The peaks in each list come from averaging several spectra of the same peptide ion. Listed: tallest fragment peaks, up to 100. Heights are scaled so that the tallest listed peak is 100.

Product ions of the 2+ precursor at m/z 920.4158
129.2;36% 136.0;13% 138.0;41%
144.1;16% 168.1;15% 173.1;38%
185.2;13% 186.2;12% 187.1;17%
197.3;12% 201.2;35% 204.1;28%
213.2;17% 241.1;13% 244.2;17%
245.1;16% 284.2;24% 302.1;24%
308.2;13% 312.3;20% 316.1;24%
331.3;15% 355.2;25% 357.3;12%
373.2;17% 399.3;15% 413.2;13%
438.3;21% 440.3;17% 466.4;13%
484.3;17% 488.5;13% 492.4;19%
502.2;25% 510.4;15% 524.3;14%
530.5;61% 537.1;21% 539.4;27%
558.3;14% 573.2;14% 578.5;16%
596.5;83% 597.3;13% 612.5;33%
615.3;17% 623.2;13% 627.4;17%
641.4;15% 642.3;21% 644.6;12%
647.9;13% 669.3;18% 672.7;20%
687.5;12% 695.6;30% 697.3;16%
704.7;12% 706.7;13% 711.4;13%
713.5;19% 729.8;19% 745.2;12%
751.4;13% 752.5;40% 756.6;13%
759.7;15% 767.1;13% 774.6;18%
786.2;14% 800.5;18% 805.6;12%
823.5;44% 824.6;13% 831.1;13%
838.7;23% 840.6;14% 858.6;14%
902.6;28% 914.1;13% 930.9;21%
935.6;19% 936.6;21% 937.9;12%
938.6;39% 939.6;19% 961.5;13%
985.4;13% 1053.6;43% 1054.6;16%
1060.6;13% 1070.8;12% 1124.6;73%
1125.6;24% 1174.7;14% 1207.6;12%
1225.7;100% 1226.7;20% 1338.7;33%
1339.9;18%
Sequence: GDEAELTADDAGVGTGSFK
Estimated confidence: secure, 99%
Modified residues: none
Chemical formula: C76H118N20O33
Matched intensity: 41%
Order not fixed by the main ion series: G1-D2, G16-K19
Peak identities: {"y1-H2O": 129.2, "b2": 173.1, "b3-H2O": 284.2, "b3": 302.1, "b4-H2O": 355.2, "b4": 373.2, "y4": 438.3, "b5-H2O": 484.3, "b5": 502.2, "y5": 539.4, "y6": 596.5, "b6": 615.3, "y7": 695.6, "y8": 752.5, "y9-H2O": 805.6, "y9": 823.5, "y9 isotope": 824.6, "y10": 938.6, "y10 isotope": 939.6, "y11": 1053.6, "y11 isotope": 1054.6, "y12": 1124.6, "y12 isotope": 1125.6, "y13": 1225.7, "y13 isotope": 1226.7, "y14": 1338.7, "y14 isotope": 1339.9}

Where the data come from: The material is from Zea mays. Fragmentation used: HCD. Fragments were measured at unit resolution, so match them within 0.5 m/z.